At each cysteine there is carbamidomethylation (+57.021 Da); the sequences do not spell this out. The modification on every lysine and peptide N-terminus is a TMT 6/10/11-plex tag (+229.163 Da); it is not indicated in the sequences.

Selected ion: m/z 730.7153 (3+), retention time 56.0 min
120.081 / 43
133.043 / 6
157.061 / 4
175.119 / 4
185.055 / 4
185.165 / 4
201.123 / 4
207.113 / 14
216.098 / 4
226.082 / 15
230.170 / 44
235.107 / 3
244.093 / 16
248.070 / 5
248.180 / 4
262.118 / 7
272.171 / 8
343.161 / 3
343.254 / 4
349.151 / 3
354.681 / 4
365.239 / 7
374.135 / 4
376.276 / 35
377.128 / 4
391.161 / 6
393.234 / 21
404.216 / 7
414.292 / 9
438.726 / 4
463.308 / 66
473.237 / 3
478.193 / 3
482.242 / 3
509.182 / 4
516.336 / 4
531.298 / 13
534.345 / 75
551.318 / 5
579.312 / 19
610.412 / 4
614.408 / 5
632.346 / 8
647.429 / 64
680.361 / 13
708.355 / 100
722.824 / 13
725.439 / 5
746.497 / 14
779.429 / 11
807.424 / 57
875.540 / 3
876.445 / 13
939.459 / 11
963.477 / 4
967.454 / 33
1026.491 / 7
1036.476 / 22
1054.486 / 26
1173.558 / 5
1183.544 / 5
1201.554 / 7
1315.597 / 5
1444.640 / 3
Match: YWEVCSFNEVLASK
Probability correct: 99%
Modified residues: only the fixed ones | Elemental formula: C95[13C]8H154N20[15N]2O28S | Precursor error: +0.4 ppm | Matched intensity: 85% | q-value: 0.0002
Peak assignments:
120.081 / 43 [imm F]
133.043 / 6 [imm C(cam)]
157.061 / 4 [none]
175.119 / 4 [none]
185.055 / 4 [none]
185.165 / 4 [none]
201.123 / 4 [none]
207.113 / 14 [int SF-CO]
216.098 / 4 [int NE-CO]
226.082 / 15 [int NE-H2O]
230.170 / 44 [tag ion]
235.107 / 3 [int SF]
244.093 / 16 [int NE]
248.070 / 5 [int CS]
248.180 / 4 [none]
262.118 / 7 [int FN]
272.171 / 8 [none]
343.161 / 3 [int NEV]
343.254 / 4 [none]
349.151 / 3 [int SFN]
354.681 / 4 [none]
365.239 / 7 [a1]
374.135 / 4 [none]
376.276 / 35 [y1]
377.128 / 4 [none]
391.161 / 6 [int FNE]
393.234 / 21 [b1]
404.216 / 7 [none]
414.292 / 9 [none]
438.726 / 4 [none]
463.308 / 66 [y2]
473.237 / 3 [none]
478.193 / 3 [int SFNE]
482.242 / 3 [none]
509.182 / 4 [int CSFN]
516.336 / 4 [y3-H2O]
531.298 / 13 [none]
534.345 / 75 [y3]
551.318 / 5 [a2]
579.312 / 19 [b2]
610.412 / 4 [none]
614.408 / 5 [none]
632.346 / 8 [none]
647.429 / 64 [y4]
680.361 / 13 [a3]
708.355 / 100 [b3]
722.824 / 13 [none]
725.439 / 5 [none]
746.497 / 14 [y5]
779.429 / 11 [a4]
807.424 / 57 [b4]
875.540 / 3 [y6]
876.445 / 13 [none]
939.459 / 11 [a5]
963.477 / 4 [none]
967.454 / 33 [b5]
1026.491 / 7 [a6]
1036.476 / 22 [b6-H2O]
1054.486 / 26 [b6]
1173.558 / 5 [a7]
1183.544 / 5 [b7-H2O]
1201.554 / 7 [b7]
1315.597 / 5 [b8]
1444.640 / 3 [b9]

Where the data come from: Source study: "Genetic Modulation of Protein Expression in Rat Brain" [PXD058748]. The specimen is from Rattus norvegicus. Recorded for this sample: material: whole brain. Protein cleavage by trypsin. Fragmentation: HCD; instrument: Orbitrap Fusion.